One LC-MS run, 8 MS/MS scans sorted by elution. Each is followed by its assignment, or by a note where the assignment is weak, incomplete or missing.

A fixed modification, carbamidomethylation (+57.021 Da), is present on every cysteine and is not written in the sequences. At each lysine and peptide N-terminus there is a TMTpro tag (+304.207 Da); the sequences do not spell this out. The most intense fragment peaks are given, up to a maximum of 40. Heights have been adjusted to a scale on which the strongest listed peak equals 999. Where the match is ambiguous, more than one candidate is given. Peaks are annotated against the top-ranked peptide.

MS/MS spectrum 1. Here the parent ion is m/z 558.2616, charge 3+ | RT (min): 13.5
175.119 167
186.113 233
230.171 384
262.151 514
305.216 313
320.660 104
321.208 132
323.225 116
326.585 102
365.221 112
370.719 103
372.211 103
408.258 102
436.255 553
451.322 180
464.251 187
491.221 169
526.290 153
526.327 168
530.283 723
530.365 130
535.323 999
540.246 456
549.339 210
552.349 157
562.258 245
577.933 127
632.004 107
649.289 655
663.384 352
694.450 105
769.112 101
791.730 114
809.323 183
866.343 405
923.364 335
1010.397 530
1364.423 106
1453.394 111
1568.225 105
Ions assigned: y1 (175.119), y2 (262.151), y4 (491.221), y5 (562.258), y6 (649.289), y7 (809.323), y8 (866.343), y9 (923.364), y10 (1010.397), b1 (436.255), b2 (535.323), b3 (663.384), a1 (408.258), intact tag (305.216)
Leading candidate: MVQSGGCSANDSR
Estimated probability: 99%
Protein: Calcium-dependent secretion activator 1 (Cadps, Q80TJ1)
Taxon: Mus musculus

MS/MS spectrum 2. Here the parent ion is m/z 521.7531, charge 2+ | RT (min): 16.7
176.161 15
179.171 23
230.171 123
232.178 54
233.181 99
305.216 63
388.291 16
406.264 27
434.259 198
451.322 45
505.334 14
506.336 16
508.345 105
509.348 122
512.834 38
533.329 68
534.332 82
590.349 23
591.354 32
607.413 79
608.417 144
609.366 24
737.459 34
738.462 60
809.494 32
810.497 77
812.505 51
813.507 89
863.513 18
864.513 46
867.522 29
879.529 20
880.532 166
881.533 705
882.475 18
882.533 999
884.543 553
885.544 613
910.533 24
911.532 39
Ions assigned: none
Leading candidate: unidentified

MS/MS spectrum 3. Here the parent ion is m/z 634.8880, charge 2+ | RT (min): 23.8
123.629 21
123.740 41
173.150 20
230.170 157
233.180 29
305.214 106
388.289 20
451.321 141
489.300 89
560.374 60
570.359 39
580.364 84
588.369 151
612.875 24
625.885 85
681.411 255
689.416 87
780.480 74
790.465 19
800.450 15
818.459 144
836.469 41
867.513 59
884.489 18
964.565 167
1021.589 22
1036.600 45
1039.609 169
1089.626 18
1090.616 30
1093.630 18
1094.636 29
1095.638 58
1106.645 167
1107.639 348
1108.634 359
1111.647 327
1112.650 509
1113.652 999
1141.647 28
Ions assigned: none
Leading candidate: no confident match

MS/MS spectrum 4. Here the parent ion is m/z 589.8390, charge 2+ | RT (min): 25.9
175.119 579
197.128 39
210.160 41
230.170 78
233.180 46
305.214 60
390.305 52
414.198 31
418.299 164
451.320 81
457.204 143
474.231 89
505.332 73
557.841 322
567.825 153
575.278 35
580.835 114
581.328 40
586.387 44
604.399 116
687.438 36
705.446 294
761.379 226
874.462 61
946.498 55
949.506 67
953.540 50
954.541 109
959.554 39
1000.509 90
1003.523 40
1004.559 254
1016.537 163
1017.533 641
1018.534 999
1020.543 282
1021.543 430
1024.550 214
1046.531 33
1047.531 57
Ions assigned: y1 (175.119), y4 (474.231), y5 (575.278), y7 (761.379), b1 (418.299), b2 (505.332), b3 (604.399), b4 (705.446), b7 (1004.559), y4-NH3 (457.204), b3-H2O (586.387), b4-H2O (687.438), a1 (390.305), prec-H2O^2+ (580.835), prec-NH3^2+ (581.328), intact tag (305.214)
Leading candidate: LSVTPSDR
Estimated probability: 80%
Next best: other, probability 20%

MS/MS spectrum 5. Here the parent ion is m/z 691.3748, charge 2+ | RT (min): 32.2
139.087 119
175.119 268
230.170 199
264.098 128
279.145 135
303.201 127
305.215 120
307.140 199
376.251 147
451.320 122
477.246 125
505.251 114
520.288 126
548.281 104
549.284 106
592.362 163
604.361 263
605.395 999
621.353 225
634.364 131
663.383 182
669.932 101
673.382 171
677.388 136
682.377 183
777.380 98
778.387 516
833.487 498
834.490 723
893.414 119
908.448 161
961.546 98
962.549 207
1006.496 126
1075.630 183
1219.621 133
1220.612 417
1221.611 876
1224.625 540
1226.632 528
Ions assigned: y1 (175.119), y7 (778.387), y8 (893.414), y9 (1006.496), b1 (376.251), b3 (604.361), b6 (908.448), intact tag (305.215)
Leading candidate: ALDCSGVTVR
Estimated probability: 85%
Next best: other, probability 15%
Protein: Nicotinate phosphoribosyltransferase (Naprt, Q8CC86)
Taxon: Mus musculus

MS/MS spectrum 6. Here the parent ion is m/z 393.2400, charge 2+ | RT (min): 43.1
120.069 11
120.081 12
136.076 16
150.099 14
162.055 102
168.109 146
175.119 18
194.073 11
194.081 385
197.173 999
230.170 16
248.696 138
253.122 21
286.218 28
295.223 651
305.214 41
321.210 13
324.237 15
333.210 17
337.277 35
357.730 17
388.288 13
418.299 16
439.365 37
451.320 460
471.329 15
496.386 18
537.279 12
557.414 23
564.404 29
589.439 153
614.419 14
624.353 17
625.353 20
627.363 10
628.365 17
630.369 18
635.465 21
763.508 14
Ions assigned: none
Leading candidate: no reliable match

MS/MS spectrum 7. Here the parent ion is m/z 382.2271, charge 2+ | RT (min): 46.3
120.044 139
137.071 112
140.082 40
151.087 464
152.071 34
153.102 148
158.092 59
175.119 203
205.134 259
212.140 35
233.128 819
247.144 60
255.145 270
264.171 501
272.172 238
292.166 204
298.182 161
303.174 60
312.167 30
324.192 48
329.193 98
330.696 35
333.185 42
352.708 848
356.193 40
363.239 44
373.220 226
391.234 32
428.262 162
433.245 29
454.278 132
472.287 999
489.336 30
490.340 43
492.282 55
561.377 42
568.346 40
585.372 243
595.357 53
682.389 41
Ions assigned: none
Leading candidate: no confident match

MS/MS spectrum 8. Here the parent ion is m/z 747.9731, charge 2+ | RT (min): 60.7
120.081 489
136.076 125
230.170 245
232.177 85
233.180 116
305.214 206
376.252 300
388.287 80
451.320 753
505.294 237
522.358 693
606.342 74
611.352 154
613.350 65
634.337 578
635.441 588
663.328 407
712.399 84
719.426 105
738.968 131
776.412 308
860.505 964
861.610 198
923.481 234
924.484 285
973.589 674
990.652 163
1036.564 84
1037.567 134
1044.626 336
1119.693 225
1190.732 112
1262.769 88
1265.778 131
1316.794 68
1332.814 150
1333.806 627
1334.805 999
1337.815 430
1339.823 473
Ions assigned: y1 (451.320), y2 (522.358), y3 (635.441), y5 (861.610), y6 (990.652), y7 (1119.693), b1 (376.252), b2 (505.294), b3 (634.337), b5 (860.505), b6 (973.589), b7 (1044.626), a3 (606.342), prec-H2O^2+ (738.968), intact tag (305.214)
Leading candidate: AEEIIIAK
Estimated probability: 85%
Next best: other, probability 15%
Protein: Tubulin-specific chaperone E (Tbce, Q8CIV8)
Taxon: Mus musculus

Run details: Sample origin: Mus musculus. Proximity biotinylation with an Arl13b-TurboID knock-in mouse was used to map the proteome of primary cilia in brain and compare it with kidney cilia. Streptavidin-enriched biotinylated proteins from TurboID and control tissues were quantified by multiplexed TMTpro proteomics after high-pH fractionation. Sample conditions: extract: streptavidin-enriched biotinylated proteins; fraction: fraction 5. Protease for the digest: trypsin. Which fragmentation method? HCD.